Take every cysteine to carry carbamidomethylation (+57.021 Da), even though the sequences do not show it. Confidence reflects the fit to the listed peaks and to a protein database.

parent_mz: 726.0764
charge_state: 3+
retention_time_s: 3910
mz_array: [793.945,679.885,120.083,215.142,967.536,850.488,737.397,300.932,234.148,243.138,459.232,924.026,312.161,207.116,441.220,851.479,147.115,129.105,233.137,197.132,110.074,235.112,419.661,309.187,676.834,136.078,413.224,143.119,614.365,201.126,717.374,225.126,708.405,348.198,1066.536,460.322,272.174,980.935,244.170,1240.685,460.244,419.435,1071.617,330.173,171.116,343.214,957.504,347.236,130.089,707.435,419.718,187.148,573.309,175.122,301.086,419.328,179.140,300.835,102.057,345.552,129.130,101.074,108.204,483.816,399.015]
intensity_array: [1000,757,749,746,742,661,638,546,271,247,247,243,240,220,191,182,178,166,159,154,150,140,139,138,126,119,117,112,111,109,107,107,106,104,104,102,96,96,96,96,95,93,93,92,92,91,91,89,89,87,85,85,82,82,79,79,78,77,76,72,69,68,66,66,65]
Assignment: ELSFLLDMRPQSLGELLSK - 0.90
Modified residues: none
Formula: C97H162N24O30S
Calculated monoisotopic mass: 2175.1609 Da
Bonds covered: 12 of 18
Order not fixed by the main ion series: E1-L2, P10-E15
Annotated peaks:
101.07 imm Q
102.06 a1
120.08 imm F
129.11 y1-H2O
130.09 y1-NH3
143.12 internal LG-CO
147.12 y1
171.12 internal LG
201.13 internal LS
207.12 internal SF-CO
215.14 a2
225.13 b2-H2O
234.15 y2
235.11 internal SF
243.14 b2
312.16 b3-H2O
330.17 b3
347.24 y3
348.20 internal LSF
459.23 b4-H2O
460.32 y4
614.37 y11++
679.89 y12++
737.40 y13++
793.95 y14++
850.49 y15++
924.03 y16++
967.54 y17++
1071.62 y10

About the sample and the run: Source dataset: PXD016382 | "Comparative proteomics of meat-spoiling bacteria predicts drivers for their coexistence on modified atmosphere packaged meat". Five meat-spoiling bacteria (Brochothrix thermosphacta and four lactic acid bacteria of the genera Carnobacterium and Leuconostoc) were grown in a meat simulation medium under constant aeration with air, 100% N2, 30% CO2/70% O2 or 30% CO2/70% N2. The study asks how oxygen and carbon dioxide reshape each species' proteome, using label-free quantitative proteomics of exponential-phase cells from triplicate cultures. Experimental condition: material: bacterial cells; medium: meat simulation medium; time: exponential growth phase. Digestion of the proteins employed trypsin. MS instrument: Q Exactive HF-X | fragmentation: HCD.